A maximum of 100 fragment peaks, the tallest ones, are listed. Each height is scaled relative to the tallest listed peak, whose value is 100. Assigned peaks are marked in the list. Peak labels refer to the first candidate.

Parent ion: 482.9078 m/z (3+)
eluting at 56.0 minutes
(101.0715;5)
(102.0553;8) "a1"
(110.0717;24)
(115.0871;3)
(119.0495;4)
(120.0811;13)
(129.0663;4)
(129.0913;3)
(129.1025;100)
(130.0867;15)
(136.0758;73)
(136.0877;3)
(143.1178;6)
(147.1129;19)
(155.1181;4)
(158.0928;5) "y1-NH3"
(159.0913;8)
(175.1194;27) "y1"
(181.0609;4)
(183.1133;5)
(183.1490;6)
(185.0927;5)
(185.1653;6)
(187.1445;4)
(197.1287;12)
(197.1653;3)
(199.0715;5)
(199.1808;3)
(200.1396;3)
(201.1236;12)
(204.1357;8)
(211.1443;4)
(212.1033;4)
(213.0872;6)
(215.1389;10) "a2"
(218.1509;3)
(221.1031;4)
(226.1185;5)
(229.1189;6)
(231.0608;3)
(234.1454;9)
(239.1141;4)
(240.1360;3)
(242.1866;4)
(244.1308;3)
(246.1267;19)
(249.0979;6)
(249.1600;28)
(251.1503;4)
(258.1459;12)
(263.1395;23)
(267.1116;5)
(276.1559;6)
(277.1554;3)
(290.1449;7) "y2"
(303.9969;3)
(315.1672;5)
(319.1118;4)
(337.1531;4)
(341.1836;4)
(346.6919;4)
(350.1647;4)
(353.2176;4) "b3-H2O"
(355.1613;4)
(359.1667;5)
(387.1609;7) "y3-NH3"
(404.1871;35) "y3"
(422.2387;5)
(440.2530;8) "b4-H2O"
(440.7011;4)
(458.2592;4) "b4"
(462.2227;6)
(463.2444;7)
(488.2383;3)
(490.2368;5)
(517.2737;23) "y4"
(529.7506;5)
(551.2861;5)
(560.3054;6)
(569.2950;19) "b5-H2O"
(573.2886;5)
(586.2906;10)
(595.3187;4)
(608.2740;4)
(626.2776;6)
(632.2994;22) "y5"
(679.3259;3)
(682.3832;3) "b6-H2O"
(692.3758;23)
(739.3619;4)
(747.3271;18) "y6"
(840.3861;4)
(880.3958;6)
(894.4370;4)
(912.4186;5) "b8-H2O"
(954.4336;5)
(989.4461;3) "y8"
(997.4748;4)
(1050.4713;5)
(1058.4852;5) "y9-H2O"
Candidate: EIKSELDDLNDR, 99%
Elemental formula: C59H99N17O25 | Precursor mass error: +1.2 ppm | Matched intensity: 23% | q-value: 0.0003 | Protein match: Flagellar biosynthesis protein FlhF (flhF, A0AAI8QG44) | Neutral mass: 1445.702 Da

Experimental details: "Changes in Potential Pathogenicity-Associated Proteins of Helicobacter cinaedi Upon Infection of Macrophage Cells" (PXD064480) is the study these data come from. The sample was taken from Helicobacter cinaedi CCUG 18818 = ATCC BAA-847. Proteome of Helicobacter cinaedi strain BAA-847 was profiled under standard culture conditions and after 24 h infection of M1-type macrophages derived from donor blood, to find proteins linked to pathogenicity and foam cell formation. The sample: strain: ATCC BAA-847. Cleavage enzyme: trypsin. The spectra were recorded on Q Exactive HF.